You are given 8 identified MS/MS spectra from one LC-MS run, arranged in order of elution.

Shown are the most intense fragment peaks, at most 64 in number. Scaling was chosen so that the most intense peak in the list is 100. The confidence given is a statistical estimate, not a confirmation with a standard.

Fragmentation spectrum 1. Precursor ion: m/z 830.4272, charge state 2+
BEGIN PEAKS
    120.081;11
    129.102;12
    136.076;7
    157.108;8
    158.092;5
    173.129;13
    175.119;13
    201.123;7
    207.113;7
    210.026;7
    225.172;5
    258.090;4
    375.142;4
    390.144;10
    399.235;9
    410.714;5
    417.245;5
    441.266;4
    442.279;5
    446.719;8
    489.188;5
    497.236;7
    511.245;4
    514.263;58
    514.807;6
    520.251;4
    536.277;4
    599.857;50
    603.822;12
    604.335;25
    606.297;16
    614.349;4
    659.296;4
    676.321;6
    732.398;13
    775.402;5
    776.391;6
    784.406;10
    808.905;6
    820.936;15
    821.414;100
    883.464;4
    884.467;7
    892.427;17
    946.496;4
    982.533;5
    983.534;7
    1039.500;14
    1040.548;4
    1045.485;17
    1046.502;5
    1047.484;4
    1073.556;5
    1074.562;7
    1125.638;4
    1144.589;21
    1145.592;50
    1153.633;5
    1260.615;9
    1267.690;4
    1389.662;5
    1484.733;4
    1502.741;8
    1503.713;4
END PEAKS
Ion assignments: 175.119 is y1 +R, 676.321 is y6, 1073.556 is y11, 1144.589 is y12 +A, 399.235 is b3 +RLE, 514.263 is b4 +D, 883.464 is b9, 982.533 is b10 +V, 157.108 is y1-H2O, 158.092 is y1-NH3, 375.142 is y3-NH3, 489.188 is y4-NH3, 659.296 is y6-NH3, 497.236 is b4-NH3, 884.467 is b9 isotope, 983.534 is b10 isotope, 1074.562 is y11 isotope, 1145.592 is y12 isotope
Best match: RLEDAGAAVVGLNC[Carbamidomethyl]GR as its M+2 isotope
Estimated confidence: 90%
Runners-up: none close

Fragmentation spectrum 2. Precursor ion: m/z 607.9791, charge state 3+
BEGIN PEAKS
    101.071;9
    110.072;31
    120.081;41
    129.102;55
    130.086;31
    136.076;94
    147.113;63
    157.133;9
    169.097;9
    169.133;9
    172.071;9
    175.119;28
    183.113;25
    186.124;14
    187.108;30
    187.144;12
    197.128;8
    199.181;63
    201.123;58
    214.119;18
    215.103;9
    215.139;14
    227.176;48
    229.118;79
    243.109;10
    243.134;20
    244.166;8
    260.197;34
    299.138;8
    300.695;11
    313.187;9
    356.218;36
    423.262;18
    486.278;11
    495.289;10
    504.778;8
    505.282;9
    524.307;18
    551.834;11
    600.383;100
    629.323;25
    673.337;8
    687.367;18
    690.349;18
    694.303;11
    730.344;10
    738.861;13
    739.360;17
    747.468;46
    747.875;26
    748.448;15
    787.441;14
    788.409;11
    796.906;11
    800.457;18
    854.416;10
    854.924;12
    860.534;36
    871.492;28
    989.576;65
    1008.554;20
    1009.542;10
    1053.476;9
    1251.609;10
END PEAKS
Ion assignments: 147.113 is y1 +K, 260.197 is y2 +L, 423.262 is y3 +Y, 524.307 is y4 +T, 687.367 is y5 +Y, 800.457 is y6 +L, 871.492 is y7 +A, 1008.554 is y8 +H, 504.778 is y8^2, 690.349 is y12^2, 796.906 is y14^2 +VN, 854.416 is y15^2 +D, 229.118 is b2 +ID, 129.102 is y1-H2O, 130.086 is y1-NH3, 738.861 is y13-NH3^2, 201.123 is a2, 243.109 is internal NGA, 110.072 is imm(H), 136.076 is imm(Y), 505.282 is y8^2 isotope, 739.360 is y13-NH3^2 isotope, 854.924 is y15^2 isotope
Best match: IDVNGANEHALYTYLK as its M+1 isotope
Estimated confidence: 98%
Runners-up: none close

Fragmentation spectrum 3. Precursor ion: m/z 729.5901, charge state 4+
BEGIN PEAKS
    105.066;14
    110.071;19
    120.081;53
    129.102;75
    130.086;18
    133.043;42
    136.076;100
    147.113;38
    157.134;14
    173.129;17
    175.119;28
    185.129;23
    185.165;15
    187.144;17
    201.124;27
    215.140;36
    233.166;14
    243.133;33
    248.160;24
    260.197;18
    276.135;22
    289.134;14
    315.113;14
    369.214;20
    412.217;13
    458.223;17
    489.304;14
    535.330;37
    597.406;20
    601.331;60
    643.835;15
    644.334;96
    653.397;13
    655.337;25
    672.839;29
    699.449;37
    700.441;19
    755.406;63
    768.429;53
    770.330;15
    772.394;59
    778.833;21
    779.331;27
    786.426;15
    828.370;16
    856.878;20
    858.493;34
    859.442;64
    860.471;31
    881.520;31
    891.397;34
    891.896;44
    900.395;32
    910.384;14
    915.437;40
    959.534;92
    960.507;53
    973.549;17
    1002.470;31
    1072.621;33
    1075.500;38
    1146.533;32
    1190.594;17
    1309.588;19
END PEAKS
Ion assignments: 147.113 is y1 +K, 260.197 is y2 +I, 755.406 is y6, 915.437 is y7 +C[Carbamidomethyl], 1002.470 is y8 +S, 891.397 is y23^3, 243.133 is b2 +LE, 458.223 is b4 +SQ, 778.833 is b13^2, 828.370 is b14^2 +V, 856.878 is b15^2 +G, 900.395 is b16^2 +S, 129.102 is y1-H2O, 130.086 is y1-NH3, 770.330 is b13-NH3^2, 215.140 is a2, 110.071 is imm(H), 120.081 is imm(F), 133.043 is imm(C(cam)), 136.076 is imm(Y), 779.331 is b13^2 isotope
Best match: LESQC[Carbamidomethyl]KPIGC[Carbamidomethyl]HMDVGSLSC[Carbamidomethyl]GYFQIK as its M+1 isotope
Estimated confidence: 99%
Runners-up: none close

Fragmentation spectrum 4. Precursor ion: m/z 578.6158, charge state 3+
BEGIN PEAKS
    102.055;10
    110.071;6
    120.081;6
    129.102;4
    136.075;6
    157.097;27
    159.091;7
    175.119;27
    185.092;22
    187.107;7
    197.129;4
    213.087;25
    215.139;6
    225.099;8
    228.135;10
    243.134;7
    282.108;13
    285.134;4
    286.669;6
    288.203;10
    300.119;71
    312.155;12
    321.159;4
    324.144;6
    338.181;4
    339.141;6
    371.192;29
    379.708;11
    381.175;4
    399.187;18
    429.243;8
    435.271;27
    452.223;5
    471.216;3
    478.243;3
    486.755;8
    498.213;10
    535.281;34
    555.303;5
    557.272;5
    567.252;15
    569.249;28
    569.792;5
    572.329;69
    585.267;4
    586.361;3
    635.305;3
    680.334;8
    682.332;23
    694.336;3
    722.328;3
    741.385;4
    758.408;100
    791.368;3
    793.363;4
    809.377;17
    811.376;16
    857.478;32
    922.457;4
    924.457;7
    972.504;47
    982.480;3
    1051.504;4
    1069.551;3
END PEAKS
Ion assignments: 175.119 is y1 +R, 338.181 is y2 +Y, 498.213 is y3 +C[Carbamidomethyl], 569.249 is y4 +A, 682.332 is y5 +I, 811.376 is y6 +E, 924.457 is y7 +L, 225.099 is b2 +SH, 339.141 is b3 +N, 452.223 is b4 +L, 567.252 is b5 +D, 680.334 is b6 +L, 809.377 is b7 +E, 922.457 is b8 +L, 1051.504 is b9 +E, 321.159 is y2-NH3, 793.363 is y6-H2O, 791.368 is b7-H2O, 102.055 is imm(E), 110.071 is imm(H), 136.075 is imm(Y)
Best match: SHNLDLELEIAC[Carbamidomethyl]YR as its M+1 isotope
Estimated confidence: 99%
Runners-up: none close

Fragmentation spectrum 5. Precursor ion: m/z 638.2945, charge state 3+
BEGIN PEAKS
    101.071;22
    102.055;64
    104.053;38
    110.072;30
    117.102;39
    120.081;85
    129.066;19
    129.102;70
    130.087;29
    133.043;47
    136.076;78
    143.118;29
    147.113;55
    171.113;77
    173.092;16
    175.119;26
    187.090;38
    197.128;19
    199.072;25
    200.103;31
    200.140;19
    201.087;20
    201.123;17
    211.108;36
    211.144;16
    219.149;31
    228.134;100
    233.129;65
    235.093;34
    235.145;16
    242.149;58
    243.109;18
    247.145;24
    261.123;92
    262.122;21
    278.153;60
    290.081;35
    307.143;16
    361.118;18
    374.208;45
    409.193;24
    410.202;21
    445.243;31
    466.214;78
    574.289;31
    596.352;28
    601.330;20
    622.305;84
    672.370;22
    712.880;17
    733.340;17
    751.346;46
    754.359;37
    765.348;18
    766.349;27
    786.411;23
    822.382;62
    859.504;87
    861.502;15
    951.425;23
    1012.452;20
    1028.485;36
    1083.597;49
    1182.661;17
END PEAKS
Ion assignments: 147.113 is y1 +K, 278.153 is y2 +M, 409.193 is y3 +M, 466.214 is y4 +G, 622.305 is y6 +GV, 751.346 is y7 +E, 822.382 is y8 +A, 951.425 is y9 +E, 228.134 is b2 +VQ, 601.330 is b5 +PYL, 672.370 is b6 +A, 129.102 is y1-H2O, 130.087 is y1-NH3, 261.123 is y2-NH3, 733.340 is y7-H2O, 211.108 is b2-NH3, 200.140 is a2, 361.118 is internal AEC[Carbamidomethyl], 374.208 is internal PYL, 445.243 is internal PYLA, 574.289 is internal PYLAE, 101.071 is imm(Q), 102.055 is imm(E), 104.053 is imm(M), 133.043 is imm(C(cam)), 136.076 is imm(Y)
Best match: VQPYLAEC[Carbamidomethyl]EAEGVGMMK as its M+1 isotope
Estimated confidence: 99%
Runners-up: none close

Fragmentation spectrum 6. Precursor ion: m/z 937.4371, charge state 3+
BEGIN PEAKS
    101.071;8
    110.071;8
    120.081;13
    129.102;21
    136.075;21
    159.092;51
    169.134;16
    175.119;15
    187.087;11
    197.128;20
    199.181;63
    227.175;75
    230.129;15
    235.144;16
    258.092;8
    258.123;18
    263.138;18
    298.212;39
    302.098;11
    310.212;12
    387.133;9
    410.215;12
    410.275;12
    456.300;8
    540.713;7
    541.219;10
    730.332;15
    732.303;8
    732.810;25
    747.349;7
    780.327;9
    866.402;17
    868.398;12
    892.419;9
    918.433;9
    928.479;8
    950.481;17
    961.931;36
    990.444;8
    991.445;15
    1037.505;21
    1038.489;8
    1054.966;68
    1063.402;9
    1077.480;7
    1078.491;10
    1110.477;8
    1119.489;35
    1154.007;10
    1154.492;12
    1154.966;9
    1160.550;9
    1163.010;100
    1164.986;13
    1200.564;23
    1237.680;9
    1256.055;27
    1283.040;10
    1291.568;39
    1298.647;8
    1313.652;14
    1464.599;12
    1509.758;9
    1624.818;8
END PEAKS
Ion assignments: 175.119 is y1 +R, 780.327 is y5, 540.713 is y8^2 +GQD, 918.433 is y14^2, 961.931 is y15^2 +S, 1054.966 is y17^2 +GE, 1119.489 is y18^2 +E, 1163.010 is y19^2 +S, 1256.055 is y20^2 +W, 1291.568 is y21^2 +A, 227.175 is b2 +IL, 298.212 is b3 +A, 1063.402 is y8-NH3, 1110.477 is y18-H2O^2, 1154.007 is y19-H2O^2, 1154.492 is y19-NH3^2, 1283.040 is y21-NH3^2, 199.181 is a2, 230.129 is internal AW-CO, 258.123 is internal AW, 101.071 is imm(Q), 159.092 is imm(W), 541.219 is y8^2 isotope
Best match: ILAWSEGESTNQWLIGQDEC[Carbamidomethyl]C[Carbamidomethyl]RR as its M+2 isotope
Estimated confidence: 90%
Runners-up: none close

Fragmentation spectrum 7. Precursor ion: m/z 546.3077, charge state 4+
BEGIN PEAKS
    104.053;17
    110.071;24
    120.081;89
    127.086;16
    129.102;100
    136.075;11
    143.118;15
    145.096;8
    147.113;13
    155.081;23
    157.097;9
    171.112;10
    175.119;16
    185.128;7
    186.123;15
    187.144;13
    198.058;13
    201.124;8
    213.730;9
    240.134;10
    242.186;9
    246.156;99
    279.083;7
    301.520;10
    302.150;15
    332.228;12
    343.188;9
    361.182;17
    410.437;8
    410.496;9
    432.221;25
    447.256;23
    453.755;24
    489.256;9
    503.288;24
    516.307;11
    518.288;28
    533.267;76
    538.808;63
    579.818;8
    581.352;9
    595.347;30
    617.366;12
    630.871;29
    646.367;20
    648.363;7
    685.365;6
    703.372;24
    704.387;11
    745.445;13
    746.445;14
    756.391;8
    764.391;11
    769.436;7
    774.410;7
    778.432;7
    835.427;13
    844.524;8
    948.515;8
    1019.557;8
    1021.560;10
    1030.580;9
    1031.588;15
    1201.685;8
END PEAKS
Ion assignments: 175.119 is y1 +R, 246.156 is y2 +A, 361.182 is y3 +D, 432.221 is y4 +A, 533.267 is y5 +T, 703.372 is y7 +GL, 774.410 is y8 +A, 764.391 is y15^2, 242.186 is b2 +KI, 453.755 is b8^2, 503.288 is b9^2 +V, 538.808 is b10^2 +A, 595.347 is b11^2 +L, 630.871 is b12^2 +A, 685.365 is y7-H2O, 343.188 is y7-H2O^2, 579.818 is y12-H2O^2, 143.118 is internal VA-CO, 171.112 is internal VA, 185.128 is internal IA, 110.071 is imm(H), 120.081 is imm(F)
Best match: KIALLDDHVALAFAGLTADAR as its M+1 isotope
Estimated confidence: 99%
Runners-up: none close

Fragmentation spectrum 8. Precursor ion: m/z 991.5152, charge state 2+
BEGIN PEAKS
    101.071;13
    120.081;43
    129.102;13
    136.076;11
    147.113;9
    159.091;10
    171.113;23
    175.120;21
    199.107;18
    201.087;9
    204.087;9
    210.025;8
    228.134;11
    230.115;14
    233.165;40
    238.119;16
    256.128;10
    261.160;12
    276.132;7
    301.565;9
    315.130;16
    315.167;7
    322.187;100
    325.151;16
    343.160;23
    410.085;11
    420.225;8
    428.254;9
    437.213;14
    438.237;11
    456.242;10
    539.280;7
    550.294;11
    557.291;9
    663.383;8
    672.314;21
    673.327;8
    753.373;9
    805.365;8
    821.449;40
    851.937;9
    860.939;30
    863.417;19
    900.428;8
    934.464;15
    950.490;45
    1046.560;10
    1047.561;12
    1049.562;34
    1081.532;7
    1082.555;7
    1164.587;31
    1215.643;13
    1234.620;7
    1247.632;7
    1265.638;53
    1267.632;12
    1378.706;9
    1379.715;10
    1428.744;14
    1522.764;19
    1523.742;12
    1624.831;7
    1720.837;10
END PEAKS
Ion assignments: 175.120 is y1 +R, 322.187 is y2 +F, 437.213 is y3 +D, 550.294 is y4 +L, 663.383 is y5 +I, 821.449 is y7 +GT, 950.490 is y8 +E, 1049.562 is y9 +V, 1164.587 is y10 +D, 1265.638 is y11 +T, 1378.706 is y12 +L, 1522.764 is y14 +GS, 860.939 is y16^2 +PT, 261.160 is b2 +FI, 1247.632 is y11-H2O, 753.373 is y14-NH3^2, 851.937 is y16-H2O^2, 233.165 is a2, 171.113 is internal PT-CO, 199.107 is internal PT, 238.119 is internal PTG-H2O, 256.128 is internal PTG, 343.160 is internal PTGS, 456.242 is internal PTGSL, 557.291 is internal PTGSLT, 120.081 is imm(F), 1379.715 is y12 isotope
Best match: FIPTGSLTDVEGTILDFR as its M+1 isotope
Estimated confidence: 99%
Runners-up: none close

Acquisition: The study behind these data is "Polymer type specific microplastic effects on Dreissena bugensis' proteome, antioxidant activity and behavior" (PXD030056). The sample was prepared from Dreissena rostriformis bugensis. The sample: material: digestive gland. Enzymatic digestion was performed using trypsin. The instrument was Q Exactive HF-X.